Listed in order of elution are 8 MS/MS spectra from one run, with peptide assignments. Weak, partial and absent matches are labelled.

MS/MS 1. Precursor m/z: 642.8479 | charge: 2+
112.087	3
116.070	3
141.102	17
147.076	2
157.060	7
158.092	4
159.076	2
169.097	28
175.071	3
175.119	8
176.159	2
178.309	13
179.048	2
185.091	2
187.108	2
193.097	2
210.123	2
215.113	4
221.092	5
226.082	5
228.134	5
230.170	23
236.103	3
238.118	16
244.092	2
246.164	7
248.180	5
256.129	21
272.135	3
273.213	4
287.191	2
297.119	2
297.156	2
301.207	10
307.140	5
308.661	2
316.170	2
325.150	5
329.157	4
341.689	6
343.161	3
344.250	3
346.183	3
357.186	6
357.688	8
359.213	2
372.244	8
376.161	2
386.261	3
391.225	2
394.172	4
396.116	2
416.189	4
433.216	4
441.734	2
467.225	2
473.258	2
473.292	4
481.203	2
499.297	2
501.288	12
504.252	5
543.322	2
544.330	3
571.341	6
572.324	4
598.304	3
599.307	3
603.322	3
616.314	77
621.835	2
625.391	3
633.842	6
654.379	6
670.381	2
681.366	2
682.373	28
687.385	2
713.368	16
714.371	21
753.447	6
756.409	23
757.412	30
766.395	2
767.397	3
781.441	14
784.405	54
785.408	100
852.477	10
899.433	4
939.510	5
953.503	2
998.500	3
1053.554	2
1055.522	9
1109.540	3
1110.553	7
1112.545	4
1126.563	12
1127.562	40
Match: none found
Precursor neutral mass: 1283.681 Da

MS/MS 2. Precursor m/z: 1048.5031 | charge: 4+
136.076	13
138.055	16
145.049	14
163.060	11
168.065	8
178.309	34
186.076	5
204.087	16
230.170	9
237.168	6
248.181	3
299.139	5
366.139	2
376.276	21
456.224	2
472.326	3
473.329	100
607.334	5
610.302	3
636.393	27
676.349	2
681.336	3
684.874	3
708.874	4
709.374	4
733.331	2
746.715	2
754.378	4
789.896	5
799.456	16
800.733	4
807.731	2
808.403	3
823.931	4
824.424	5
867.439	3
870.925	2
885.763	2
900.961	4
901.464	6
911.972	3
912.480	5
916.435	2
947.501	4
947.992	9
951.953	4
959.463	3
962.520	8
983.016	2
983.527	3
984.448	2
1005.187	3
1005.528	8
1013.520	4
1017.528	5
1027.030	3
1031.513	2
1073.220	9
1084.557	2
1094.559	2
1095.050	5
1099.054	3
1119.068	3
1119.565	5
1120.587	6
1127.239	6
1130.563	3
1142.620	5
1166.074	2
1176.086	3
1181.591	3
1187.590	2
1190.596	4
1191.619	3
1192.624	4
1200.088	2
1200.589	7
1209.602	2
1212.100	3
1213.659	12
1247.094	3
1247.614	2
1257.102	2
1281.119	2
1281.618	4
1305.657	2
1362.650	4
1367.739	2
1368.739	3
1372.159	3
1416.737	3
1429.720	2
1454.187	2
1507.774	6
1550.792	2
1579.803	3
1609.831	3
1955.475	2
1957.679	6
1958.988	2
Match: not identified
Precursor neutral mass: 4189.983 Da

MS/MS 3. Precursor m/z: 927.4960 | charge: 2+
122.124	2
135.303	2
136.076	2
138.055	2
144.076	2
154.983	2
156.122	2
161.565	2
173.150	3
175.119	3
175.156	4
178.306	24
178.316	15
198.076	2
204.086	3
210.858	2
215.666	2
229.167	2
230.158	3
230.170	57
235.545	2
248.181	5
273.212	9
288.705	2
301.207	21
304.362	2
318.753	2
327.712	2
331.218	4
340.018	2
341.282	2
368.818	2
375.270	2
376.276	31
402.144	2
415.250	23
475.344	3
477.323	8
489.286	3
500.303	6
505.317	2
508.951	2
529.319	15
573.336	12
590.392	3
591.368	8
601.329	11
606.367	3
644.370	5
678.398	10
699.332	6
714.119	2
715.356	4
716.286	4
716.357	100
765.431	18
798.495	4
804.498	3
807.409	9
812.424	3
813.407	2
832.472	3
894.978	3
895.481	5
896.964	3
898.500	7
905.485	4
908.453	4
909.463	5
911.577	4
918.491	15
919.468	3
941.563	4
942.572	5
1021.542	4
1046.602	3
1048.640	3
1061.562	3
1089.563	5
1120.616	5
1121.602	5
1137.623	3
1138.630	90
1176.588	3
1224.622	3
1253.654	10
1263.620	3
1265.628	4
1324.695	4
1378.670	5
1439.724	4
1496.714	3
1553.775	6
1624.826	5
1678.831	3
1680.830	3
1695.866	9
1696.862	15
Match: (tmt)-ANWDPIYSSNTK(tmt)
Chance of being right: 0.99
PTMs: a TMT 6/10/11-plex tag on the N-terminus and a TMT 6/10/11-plex tag on K12 | Share of listed intensity explained: 62% | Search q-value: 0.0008 | Precursor neutral mass: 1852.977 Da
Annotated peaks:
y(1)+	376.276
y(2)+	477.323
y(3)+	591.368
y(4)+	678.398
y(5)+	765.431
y(8)+	1138.630
y(9)+	1253.654
y(10)+	1439.724
y(11)+	1553.775
b(1)+	301.207
b(2)+	415.250
b(3)+	601.329
b(4)+	716.357
b(5)+	813.407
b(7)+	1089.563
b(8)+	1176.588
b(9)+	1263.620
y(8)-H2O+	1120.616
y(8)-NH3+	1121.602
b(4)-NH3+	699.332
b(6)-NH3+	909.463
a(1)+	273.212
a(3)+	573.336
a(7)+	1061.562
precursor-H2O++	918.491
Y immonium	136.076
cleaved tag	230.170

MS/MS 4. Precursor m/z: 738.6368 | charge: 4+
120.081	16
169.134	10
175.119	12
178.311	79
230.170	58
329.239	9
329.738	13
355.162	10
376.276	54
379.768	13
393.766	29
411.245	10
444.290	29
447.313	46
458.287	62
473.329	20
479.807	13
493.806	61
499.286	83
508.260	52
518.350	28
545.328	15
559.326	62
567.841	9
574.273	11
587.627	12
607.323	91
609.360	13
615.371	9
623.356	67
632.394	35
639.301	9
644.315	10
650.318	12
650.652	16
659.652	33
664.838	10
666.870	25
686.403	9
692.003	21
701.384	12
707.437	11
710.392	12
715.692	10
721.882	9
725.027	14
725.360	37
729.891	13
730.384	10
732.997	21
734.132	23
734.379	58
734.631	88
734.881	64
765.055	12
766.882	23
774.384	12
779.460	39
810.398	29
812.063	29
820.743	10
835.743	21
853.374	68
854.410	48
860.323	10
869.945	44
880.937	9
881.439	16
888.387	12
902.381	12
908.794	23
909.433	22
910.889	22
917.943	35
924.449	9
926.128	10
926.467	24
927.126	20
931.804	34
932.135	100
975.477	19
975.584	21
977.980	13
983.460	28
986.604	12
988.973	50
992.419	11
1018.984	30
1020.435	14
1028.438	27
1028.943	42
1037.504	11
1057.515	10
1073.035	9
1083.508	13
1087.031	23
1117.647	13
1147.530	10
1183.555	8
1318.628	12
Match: (tmt)-K(tmt)AQEAMQSSGFDSEPVFNAAK(tmt) and a sodium ion in place of a proton (+21.982 Da), position not fixed by the fragments
Chance of being right: 0.90
Precursor neutral mass: 2950.518 Da
Annotated peaks:
y(1)+	376.276
y(2)+	447.313
y(3)+	518.350
y(4)+	632.394
y(5)+	779.460
y(7)+	975.584
y(9)++	607.323
y(10)++	664.838
y(12)++	766.882
y(13)++	810.398
y(15)++	917.943
y(16)++	983.460
y(17)++	1018.984
y(18)++	1083.508
y(19)++	1147.530
y(19)++++	574.273
b(2)++	329.738
b(3)++	393.766
b(4)++	458.287
b(5)+	986.604
b(5)++	493.806
b(6)+	1117.647
b(6)++	559.326
b(7)++	623.356
b(8)++	666.870
b(9)++	710.392
b(12)++	869.945
b(14)++	988.973
b(15)++	1037.504
b(16)++	1087.031
y(4)-NH3+	615.371
y(15)-NH3++	909.433
b(9)-H2O++	701.384
b(10)-H2O++	729.891
b(10)-NH3++	730.384
precursor-H2O++++	734.132
precursor-NH3++++	734.379
F immonium	120.081
cleaved tag	230.170
precursor-NH3++++ 13C	734.631
precursor-NH3++++ 13C2	734.881

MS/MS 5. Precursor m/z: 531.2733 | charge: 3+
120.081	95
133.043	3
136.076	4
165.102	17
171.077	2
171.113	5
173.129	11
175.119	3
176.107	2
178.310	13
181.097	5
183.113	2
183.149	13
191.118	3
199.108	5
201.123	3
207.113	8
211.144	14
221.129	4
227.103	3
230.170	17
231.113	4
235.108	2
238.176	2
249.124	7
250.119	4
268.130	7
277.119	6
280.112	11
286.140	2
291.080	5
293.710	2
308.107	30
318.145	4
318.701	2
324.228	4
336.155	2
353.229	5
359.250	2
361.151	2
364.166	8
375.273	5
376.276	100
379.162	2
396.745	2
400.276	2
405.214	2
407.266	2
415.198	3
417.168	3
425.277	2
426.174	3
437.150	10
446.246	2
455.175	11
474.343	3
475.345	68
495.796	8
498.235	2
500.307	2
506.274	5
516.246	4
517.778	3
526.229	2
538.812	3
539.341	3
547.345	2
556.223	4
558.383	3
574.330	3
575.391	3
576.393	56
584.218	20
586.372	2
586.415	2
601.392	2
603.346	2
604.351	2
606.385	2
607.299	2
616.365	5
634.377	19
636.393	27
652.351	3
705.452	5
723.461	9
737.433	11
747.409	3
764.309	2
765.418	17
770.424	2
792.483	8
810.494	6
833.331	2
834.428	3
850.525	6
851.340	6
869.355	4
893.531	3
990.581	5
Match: FC(cam)FEPTSFTVK(tmt)
Chance of being right: 0.99
PTMs: carbamidomethylation on C2 and a TMT 6/10/11-plex tag on K11 | Share of listed intensity explained: 68% | Precursor neutral mass: 1590.798 Da
Annotated peaks:
y(1)+	376.276
y(2)+	475.345
y(2)++	238.176
y(3)+	576.393
y(4)+	723.461
y(5)+	810.494
b(2)+	308.107
b(3)+	455.175
b(4)+	584.218
b(7)+	869.355
y(1)-NH3+	359.250
y(3)-H2O+	558.383
y(4)-H2O+	705.452
y(4)-H2O++	353.229
y(5)-H2O+	792.483
y(5)-H2O++	396.745
y(6)-H2O+	893.531
y(7)-H2O+	990.581
y(7)-H2O++	495.796
b(6)-H2O+	764.309
b(7)-H2O+	851.340
a(2)+	280.112
a(4)+	556.223
int. PT-CO	171.113
int. TV-CO	173.129
int. PT-H2O	181.097
int. TV-H2O	183.113
int. PT	199.108
int. TV	201.123
int. SF-CO	207.113
int. FT-CO	221.129
int. EP	227.103
int. FT-H2O	231.113
int. SF	235.108
int. FT	249.124
int. PTS-H2O	268.130
int. FE	277.119
int. PTS	286.140
int. TSF-H2O	318.145
int. TSF	336.155
int. C(cam)FE	437.150
F immonium	120.081
C(cam) immonium	133.043
cleaved tag	230.170

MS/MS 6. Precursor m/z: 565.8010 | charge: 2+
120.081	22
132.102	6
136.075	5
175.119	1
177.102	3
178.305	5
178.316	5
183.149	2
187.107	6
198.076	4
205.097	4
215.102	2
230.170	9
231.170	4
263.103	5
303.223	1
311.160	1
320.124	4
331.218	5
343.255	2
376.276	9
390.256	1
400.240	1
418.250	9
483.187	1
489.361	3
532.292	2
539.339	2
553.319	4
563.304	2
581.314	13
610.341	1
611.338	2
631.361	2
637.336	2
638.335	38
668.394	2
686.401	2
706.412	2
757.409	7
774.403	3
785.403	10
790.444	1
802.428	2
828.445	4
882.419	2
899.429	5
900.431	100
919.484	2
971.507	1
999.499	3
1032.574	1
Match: (tmt)-TSYGFDVL
Chance of being right: 0.99
PTMs: a TMT 6/10/11-plex tag on the N-terminus | Share of listed intensity explained: 81% | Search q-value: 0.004 | Precursor neutral mass: 1129.587 Da
Annotated peaks:
y(1)+	132.102
y(2)+	231.170
b(1)+	331.218
b(2)+	418.250
b(3)+	581.314
b(4)+	638.335
b(5)+	785.403
b(6)+	900.431
b(7)+	999.499
b(2)-H2O+	400.240
b(3)-H2O+	563.304
b(6)-H2O+	882.419
a(1)+	303.223
a(2)+	390.256
a(3)+	553.319
a(4)+	610.341
a(5)+	757.409
a(7)+	971.507
int. GF-CO	177.102
int. DV-CO	187.107
int. GF	205.097
int. DV	215.102
int. FD	263.103
int. GFD	320.124
int. YGFD	483.187
F immonium	120.081
Y immonium	136.075
cleaved tag	230.170

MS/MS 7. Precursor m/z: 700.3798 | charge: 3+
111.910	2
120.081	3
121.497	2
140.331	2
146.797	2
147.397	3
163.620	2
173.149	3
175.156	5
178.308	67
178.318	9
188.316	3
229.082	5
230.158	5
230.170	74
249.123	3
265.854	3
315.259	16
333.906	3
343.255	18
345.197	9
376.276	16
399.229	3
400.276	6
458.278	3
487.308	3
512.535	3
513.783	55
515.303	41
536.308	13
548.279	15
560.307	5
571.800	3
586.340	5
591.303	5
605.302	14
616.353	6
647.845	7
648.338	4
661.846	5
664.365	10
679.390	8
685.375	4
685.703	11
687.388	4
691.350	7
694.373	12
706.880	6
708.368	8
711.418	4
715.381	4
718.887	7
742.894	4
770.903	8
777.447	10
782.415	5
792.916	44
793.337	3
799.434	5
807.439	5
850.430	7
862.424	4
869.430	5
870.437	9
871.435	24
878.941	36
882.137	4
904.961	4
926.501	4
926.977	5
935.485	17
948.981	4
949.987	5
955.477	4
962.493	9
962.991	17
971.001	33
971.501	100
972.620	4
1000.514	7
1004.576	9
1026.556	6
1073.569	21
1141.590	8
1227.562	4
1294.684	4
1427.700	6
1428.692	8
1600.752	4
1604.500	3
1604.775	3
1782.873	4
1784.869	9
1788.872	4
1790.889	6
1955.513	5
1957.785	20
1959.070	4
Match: unknown
Precursor neutral mass: 2098.118 Da

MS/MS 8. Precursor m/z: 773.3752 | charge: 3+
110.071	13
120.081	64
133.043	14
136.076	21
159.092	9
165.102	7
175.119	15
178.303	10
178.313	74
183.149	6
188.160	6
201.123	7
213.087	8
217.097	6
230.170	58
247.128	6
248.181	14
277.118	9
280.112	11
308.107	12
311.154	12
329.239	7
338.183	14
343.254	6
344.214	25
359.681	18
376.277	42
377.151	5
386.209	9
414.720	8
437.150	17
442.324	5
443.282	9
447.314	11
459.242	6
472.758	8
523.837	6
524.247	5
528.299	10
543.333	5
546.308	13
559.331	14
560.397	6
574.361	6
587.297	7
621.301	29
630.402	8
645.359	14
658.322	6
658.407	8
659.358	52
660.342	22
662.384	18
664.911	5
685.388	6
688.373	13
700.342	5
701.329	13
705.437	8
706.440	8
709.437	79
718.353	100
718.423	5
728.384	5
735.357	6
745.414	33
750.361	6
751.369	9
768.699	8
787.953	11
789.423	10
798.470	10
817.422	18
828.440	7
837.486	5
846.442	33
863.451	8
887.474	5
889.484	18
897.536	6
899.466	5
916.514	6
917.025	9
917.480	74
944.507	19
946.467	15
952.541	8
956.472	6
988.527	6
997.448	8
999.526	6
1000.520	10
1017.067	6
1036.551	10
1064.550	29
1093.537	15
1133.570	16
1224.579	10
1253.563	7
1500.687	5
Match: (tmt)-LTDETGAFC(cam)FEVPPGEYR isolated at M+1
Chance of being right: 0.99
PTMs: a TMT 6/10/11-plex tag on the N-terminus and carbamidomethylation on C9 | Share of listed intensity explained: 45% | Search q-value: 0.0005 | Precursor neutral mass: 2317.104 Da (M+1 peak)
Annotated peaks:
y(1)+	175.119
y(2)+	338.183
y(4)+	524.247
y(5)+	621.301
y(5)++	311.154
y(6)+	718.353
y(6)++	359.681
y(7)+	817.422
y(8)+	946.467
y(9)+	1093.537
y(10)+	1253.563
b(1)+	343.254
b(3)+	559.331
b(4)+	688.373
b(5)+	789.423
b(6)+	846.442
b(7)+	917.480
b(8)+	1064.550
b(9)+	1224.579
b(11)+	1500.687
y(6)-H2O+	700.342
y(6)-NH3+	701.329
b(6)-H2O+	828.440
b(7)-H2O+	899.466
a(7)+	889.484
a(8)+	1036.551
int. C(cam)FE	437.150
F immonium	120.081
C(cam) immonium	133.043
Y immonium	136.076
cleaved tag	230.170

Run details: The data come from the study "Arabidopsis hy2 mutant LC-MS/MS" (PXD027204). The biological source of the sample is Arabidopsis thaliana. Sample conditions: strain: Col-4; material: seedlings; genotype: wild type; medium: half-strength Murashige and Skoog, 1% sucrose, agar; fraction: 5. Proteins were subjected to digestion with trypsin. Acquisition details: instrument Orbitrap Fusion Lumos, fragmentation HCD.